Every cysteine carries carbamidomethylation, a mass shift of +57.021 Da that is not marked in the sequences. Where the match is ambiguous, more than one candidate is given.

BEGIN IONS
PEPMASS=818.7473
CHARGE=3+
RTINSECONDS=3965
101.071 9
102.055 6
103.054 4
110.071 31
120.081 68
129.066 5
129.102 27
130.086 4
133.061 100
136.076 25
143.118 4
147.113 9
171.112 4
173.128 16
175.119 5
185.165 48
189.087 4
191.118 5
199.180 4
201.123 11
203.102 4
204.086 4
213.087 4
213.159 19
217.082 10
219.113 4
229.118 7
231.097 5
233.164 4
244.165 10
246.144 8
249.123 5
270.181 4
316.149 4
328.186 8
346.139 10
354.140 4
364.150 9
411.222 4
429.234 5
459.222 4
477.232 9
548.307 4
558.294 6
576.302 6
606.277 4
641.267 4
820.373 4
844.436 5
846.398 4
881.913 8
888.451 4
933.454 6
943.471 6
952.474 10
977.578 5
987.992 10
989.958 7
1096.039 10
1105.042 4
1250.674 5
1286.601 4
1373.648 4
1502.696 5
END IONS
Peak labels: y1 133.06; y2 246.14; b2 213.16; b3 328.19; b4 429.23; b5 576.30; b8 933.45; b14++ 844.44; b16++ 952.47; b17++ 987.99; b19++ 1105.04; y2-NH3 229.12; y3-NH3 316.15; b4-H2O 411.22; b5-H2O 558.29; b16-H2O++ 943.47; b19-H2O++ 1096.04; a2 185.17; a5 548.31; internal SI-CO 173.13; internal DT-CO 189.09; internal AF-CO 191.12; internal SI 201.12; internal DT 217.08; internal AF 219.11; internal TF 249.12; internal DTF-H2O 346.14; internal HSE 354.14; internal DTF 364.15; internal DTFL 477.23; immonium E 102.06; immonium H 110.07; immonium F 120.08; immonium Y 136.08
Proposed sequence: LVDTFLEDVKNLYHSEAFSIN
Conf.: very strong
Monoisotopic mass: 2453.2115 Da
Mass error: +3.5 ppm
Matched intensity: 74%
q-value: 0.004
Measured neutral mass: 2453.220 Da
Peptide ends: one end was not made by the enzyme
Residues whose order the peaks leave open: L1-V2, L6-D8, V9-H14, S15-E16, F18-S19

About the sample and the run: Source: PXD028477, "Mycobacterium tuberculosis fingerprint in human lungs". Species in the dataset: Homo sapiens and Mycobacterium tuberculosis H37Rv. Proof-of-concept study testing whether pulmonary tuberculosis can be diagnosed from exhaled breath condensate (EBC) by detecting Mycobacterium tuberculosis lipids, lipoarabinomannan and proteins. Label-free proteomics compared individual EBCs from smear-positive adult TB patients and culture- or smear-positive children with healthy adults, healthy children and adults with bacterial pneumonia, and followed some children during anti-TB treatment. Conditions of this sample: material: exhaled breath condensate; extract: total protein, trypsin digest. Digestion of the proteins employed trypsin. Recorded on Q Exactive HF-X.